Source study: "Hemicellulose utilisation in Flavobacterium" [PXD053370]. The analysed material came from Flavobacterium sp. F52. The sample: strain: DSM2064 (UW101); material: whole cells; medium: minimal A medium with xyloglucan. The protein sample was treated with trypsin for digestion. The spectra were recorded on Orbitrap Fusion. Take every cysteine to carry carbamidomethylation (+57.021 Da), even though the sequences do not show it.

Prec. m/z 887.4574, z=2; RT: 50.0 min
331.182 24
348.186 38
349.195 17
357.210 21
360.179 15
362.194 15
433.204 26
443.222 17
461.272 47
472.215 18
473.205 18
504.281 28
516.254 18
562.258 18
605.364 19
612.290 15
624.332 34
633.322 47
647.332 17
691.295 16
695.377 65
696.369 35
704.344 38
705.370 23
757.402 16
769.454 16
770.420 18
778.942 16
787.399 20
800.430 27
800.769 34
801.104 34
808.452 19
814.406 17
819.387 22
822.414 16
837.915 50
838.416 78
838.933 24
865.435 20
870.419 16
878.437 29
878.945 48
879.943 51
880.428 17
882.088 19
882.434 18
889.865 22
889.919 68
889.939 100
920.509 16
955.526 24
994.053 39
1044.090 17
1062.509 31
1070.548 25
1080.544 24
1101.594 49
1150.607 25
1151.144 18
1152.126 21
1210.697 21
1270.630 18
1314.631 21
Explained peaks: 348.19 y3 +NSK | 461.27 y4 +L | 624.33 y5 +Y | 695.38 y6 +A | 808.45 y7 +I | 955.53 y8 +F | 1070.55 y9 +D | 1270.63 y11 +EA | 837.92 y14(2+) +KEF | 357.21 b3 +VKE | 504.28 b4 +F | 633.32 b5 +E | 819.39 b7 +AD | 814.41 b14(2+) | 1062.51 b9-NH3 | 878.44 parent-H2O(2+) | 878.95 parent-NH3(2+) | 838.42 y14(2+) M+1
Peptide candidates: {"VKEFEADFIAYLNSK": "about even", "VKEFEADFLAYLNSK": "about even"}